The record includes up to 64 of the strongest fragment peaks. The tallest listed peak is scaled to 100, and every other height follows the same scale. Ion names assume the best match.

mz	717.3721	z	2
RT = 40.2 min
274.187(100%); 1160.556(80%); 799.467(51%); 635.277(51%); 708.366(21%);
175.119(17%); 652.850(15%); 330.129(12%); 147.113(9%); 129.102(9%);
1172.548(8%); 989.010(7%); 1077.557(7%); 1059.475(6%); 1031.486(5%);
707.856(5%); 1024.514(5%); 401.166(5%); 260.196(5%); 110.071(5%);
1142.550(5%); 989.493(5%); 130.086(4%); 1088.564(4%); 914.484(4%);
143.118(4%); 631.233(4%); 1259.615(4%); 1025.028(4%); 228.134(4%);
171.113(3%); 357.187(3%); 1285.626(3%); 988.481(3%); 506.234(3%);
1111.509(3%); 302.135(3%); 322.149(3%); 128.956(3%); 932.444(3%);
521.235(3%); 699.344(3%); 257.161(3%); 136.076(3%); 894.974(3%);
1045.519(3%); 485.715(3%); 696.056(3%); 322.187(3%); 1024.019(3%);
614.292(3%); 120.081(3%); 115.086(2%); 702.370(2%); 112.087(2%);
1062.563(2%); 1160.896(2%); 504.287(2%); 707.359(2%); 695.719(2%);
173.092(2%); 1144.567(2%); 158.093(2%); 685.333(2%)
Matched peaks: 175.119: y1, 274.187: y2, 799.467: y7, 914.484: y8, 1077.557: y9, 652.850: y11²⁺, 357.187: b3, 635.277: b5, 932.444: b8, 1160.556: b10, 1259.615: b11, 158.093: y1-NH3, 257.161: y2-NH3, 1142.550: b10-H2O, 173.092: a2, 708.366: parent-H2O²⁺, 506.234: internal-ARYD, 112.087: imm. R-NH3, 136.076: imm. Y
Plausible peptides: {"EARYDPSLLDVR": "99%"}
Formula: C62H100N18O21 | Precursor error: -1.0 ppm | Backbone bonds with an ion: 7 of 11

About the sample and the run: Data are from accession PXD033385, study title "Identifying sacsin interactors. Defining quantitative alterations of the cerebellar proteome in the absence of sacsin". Organisms in this study: Homo sapiens and Mus musculus. The study asks what sacsin, the protein lost in the neurodegenerative ataxia ARSACS, does in neurons. Endogenous sacsin was immunoprecipitated from SH-SY5Y cells differentiated into neurons, with SACS knockout cells as the negative control, to find its interactors. Label-free proteomics compared cerebella of 5-month-old Sacs knockout and wild-type mice (3 each, each injected twice). The sample: strain: C57BL/6; material: cerebellum; genotype: wild type; extract: whole tissue lysate (8 M urea); method: Orbitrap Exploris 480. The digestion used trypsin. Frag. method: HCD.